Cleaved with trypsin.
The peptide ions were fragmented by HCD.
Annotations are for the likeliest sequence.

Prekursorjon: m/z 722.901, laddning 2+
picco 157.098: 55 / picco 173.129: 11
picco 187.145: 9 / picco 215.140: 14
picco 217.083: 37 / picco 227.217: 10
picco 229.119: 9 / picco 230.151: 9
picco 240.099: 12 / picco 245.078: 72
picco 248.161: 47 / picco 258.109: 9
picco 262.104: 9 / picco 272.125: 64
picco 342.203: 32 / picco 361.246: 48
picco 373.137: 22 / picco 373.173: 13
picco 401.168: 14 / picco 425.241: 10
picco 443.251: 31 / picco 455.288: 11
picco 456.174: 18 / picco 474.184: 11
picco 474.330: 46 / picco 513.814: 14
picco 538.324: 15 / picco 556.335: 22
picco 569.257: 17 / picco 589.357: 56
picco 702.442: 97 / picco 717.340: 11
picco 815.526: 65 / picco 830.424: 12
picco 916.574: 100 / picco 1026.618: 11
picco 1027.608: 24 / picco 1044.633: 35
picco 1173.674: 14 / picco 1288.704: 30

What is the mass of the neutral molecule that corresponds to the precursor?
The neutral mass is 1443.787 Da, from (m/z − 1.00728) × 2.

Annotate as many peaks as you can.
248.161 is y2 | 361.246 is y3 | 474.330 is y4 | 589.357 is y5 | 702.442 is y6 | 815.526 is y7 | 916.574 is y8 | 1044.633 is y9 | 1173.674 is y10 | 1288.704 is y11 | 157.098 is b2 | 272.125 is b3 | 401.168 is b4 | 230.151 is y2-H2O | 1026.618 is y9-H2O | 1027.608 is y9-NH3 | 513.814 is y9-H2O++ | 373.173 is a4 | 187.145 is internal-TI-CO | 215.140 is internal-TI | 217.083 is internal-DE-CO | 229.119 is internal-ID | 240.099 is internal-EQ-H2O | 245.078 is internal-DE | 258.109 is internal-EQ | 342.203 is internal-IID | 373.137 is internal-DEQ | 443.251 is internal-TIID | 455.288 is internal-IIDI | 474.184 is internal-DEQT

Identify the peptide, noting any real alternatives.
GVDEQTIIDILTK [0.99]

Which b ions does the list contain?
b2, b3 and b4.

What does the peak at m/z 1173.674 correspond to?
Assignment for m/z 1173.674: y10, i.e. the last 10 residues (EQTIIDILTK), charge 1+.